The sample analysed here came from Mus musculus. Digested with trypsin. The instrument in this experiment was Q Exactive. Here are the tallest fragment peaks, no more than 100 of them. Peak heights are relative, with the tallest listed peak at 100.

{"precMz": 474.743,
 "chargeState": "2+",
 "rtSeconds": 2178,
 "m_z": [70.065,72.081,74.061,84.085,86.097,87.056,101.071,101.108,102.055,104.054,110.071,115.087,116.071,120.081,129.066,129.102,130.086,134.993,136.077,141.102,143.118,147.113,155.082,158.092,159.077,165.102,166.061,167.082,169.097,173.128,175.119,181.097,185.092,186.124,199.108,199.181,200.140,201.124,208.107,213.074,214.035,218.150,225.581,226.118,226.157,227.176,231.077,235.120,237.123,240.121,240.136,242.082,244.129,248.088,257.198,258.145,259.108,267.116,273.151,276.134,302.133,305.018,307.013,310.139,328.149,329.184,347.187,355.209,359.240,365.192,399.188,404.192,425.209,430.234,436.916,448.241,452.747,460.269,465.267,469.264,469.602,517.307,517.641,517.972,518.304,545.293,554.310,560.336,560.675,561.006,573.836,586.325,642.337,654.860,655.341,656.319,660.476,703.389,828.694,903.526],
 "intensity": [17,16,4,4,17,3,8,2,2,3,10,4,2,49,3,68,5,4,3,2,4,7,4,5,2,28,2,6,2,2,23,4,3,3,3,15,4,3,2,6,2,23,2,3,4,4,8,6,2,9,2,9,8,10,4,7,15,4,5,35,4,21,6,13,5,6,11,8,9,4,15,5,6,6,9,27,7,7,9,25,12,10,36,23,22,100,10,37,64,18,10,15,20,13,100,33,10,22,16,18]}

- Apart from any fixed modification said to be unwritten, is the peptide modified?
  The answer is no.

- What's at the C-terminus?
  Lysine, written K.

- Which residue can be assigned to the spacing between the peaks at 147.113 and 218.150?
  Subtraction gives 71.037, which matches the residue mass of alanine (A) (71.037).

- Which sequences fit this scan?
  FQQPTEAK
Match confidence: high

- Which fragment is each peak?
  70.07 imm(P); 74.06 imm(T); 101.07 imm(Q); 101.11 imm(K); 102.06 imm(E); 120.08 imm(F); 129.10 y1-H2O; 130.09 y1-NH3; 147.11 y1; 200.14 y2-H2O; 201.12 y2-NH3; 218.15 y2; 259.11 b2-NH3; 273.15 y5^2; 276.13 b2; 302.13 int(TEA); 310.14 int(PTE-H2O); 328.15 int(PTE); 329.18 y3-H2O; 399.19 int(PTEA); 404.19 b3; 430.23 y4-H2O; 448.24 y4; 545.29 y5; 655.34 y6-H2O

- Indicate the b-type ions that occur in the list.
  b2 and b3.

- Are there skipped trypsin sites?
  None were missed.

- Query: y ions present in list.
  y1, y2, y4 and y5.